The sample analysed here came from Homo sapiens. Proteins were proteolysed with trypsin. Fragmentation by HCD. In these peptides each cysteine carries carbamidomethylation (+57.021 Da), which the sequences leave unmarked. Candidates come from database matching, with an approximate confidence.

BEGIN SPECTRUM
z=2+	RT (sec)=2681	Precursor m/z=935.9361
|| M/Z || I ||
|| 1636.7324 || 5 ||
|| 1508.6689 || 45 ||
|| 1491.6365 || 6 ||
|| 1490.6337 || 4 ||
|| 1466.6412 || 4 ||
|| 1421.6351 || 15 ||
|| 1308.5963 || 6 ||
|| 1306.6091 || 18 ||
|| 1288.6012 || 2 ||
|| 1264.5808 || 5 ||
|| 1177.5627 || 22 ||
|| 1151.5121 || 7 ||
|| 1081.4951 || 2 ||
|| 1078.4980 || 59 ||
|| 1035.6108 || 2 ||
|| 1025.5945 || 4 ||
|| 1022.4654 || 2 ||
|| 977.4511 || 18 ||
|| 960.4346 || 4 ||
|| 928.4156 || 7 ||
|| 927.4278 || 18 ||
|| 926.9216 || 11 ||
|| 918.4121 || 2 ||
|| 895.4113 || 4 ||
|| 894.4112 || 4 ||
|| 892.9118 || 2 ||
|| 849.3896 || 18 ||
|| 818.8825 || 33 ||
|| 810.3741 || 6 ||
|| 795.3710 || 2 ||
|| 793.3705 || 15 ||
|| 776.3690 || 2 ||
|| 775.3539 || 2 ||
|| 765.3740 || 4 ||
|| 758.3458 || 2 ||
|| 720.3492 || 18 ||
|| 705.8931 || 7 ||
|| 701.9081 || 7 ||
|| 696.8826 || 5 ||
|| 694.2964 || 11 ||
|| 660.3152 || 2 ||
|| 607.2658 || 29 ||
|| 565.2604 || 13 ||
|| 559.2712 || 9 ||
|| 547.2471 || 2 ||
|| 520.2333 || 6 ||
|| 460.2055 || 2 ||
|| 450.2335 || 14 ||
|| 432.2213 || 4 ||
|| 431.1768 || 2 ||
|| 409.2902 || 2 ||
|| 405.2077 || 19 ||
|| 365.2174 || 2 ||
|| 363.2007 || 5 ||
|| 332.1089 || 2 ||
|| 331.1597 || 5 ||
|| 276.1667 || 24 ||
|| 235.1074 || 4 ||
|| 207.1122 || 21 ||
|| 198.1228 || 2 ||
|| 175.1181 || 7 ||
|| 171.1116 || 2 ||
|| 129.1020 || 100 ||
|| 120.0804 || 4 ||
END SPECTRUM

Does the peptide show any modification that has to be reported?
No.

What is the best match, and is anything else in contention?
{"SFKSDEVTQEISDETR": "99%"}

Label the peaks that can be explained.
Imm-F at 120.0804, y1 at 175.1181, a2 at 207.1122, b2 at 235.1074, y2 at 276.1667, internal KSD at 331.1597, internal SDE at 332.1089, b3 at 363.2007, y3 at 405.2077, internal SDEV at 431.1768, b4-H2O at 432.2213, b4 at 450.2335, internal KSDE at 460.2055, y4 at 520.2333, b5-H2O at 547.2471, b5 at 565.2604, y5 at 607.2658, b6 at 694.2964, y6 at 720.3492, a7 at 765.3740, b7-H2O at 775.3539, b7 at 793.3705, y14-NH3++ at 810.3741, y14++ at 818.8825, y7 at 849.3896, b8 at 894.4112, b8 isotope at 895.4113, precursor-H2O++ at 926.9216, precursor-NH3++ at 927.4278, y8-NH3 at 960.4346, y8 at 977.4511, b9 at 1022.4654, y9 at 1078.4980, b10 at 1151.5121, y10 at 1177.5627, y11-H2O at 1288.6012, y11 at 1306.6091, y12 at 1421.6351, b13 at 1466.6412, y13-NH3 at 1491.6365, y13 at 1508.6689

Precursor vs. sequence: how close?
Since the calculated m/z is 935.9369, the error works out to -0.8 ppm.